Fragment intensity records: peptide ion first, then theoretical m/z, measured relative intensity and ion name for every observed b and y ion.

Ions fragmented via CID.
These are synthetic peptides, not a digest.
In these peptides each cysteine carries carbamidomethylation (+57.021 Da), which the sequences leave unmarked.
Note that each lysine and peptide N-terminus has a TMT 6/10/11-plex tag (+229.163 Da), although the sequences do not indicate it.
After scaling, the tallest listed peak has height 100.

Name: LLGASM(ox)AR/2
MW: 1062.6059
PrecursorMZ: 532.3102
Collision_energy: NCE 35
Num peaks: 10
175.119 17 y1
343.254 100 b1
456.338 67 b2
513.360 17 b3
584.397 50 b4
608.282 50 y6
671.429 50 b5
721.366 83 y7
818.464 33 b6
889.501 17 b7

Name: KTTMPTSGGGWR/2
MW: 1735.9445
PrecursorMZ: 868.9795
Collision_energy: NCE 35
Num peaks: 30
360.675 1 y7(2+)
361.198 7 y2
418.220 7 y3
474.721 7 y9(2+)
475.241 9 y4
532.263 12 y5
559.836 5 b6(2+)
575.769 3 y11(2+)
587.428 69 b1
603.352 8 b7(2+)
619.295 7 y6
631.863 17 b8(2+)
660.373 24 b9(2+)
688.476 61 b2
688.884 24 b10(2+)
720.342 13 y7
781.924 41 b11(2+)
789.523 56 b3
817.395 100 y8
920.564 80 b4
948.436 28 y9
1017.617 6 b5
1049.483 43 y10
1118.664 9 b6
1150.531 72 y11
1205.696 9 b7
1262.718 8 b8
1319.739 6 b9
1376.761 11 b10
1562.840 40 b11

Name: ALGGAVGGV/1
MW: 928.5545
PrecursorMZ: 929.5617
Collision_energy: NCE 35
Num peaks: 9
301.207 10 b1
414.291 19 b2
471.313 15 b3
528.334 36 b4
599.371 100 b5
629.362 4 y8
698.440 84 b6
755.461 40 b7
812.483 31 b8